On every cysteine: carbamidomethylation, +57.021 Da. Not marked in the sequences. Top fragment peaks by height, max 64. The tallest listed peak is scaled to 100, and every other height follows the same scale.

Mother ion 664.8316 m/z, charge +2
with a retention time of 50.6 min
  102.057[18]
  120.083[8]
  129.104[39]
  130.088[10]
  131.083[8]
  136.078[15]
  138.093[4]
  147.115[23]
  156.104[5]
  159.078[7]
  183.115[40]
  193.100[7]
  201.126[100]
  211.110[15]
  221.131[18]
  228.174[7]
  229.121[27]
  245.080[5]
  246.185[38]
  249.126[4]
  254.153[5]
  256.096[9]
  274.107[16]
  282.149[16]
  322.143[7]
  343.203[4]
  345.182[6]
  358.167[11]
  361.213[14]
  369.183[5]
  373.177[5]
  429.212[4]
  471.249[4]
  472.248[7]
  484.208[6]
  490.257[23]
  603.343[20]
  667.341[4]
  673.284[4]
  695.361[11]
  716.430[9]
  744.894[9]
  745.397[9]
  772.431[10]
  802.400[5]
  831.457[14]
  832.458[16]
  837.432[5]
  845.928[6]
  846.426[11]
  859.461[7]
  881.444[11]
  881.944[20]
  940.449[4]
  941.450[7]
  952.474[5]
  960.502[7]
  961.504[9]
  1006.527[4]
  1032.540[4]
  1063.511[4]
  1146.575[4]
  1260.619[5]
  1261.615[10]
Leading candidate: TFQDAVDYLEK, 90%
Cleavages seen: 4 of 10; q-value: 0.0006; Organism: Carnobacterium maltaromaticum
Fragment matches: [(147.115, "y_1"), (667.341, "y_5"), (952.474, "y_8"), (249.126, "b_2"), (129.104, "y_1-H2O"), (130.088, "y_1-NH3"), (1063.511, "y_9-NH3"), (221.131, "a_2"), (102.057, "imm. E"), (120.083, "imm. F"), (136.078, "imm. Y")]

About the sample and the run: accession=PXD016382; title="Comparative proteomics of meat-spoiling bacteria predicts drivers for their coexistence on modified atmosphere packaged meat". Digestion protease: trypsin. Spectra were recorded on Q Exactive HF-X using HCD fragmentation.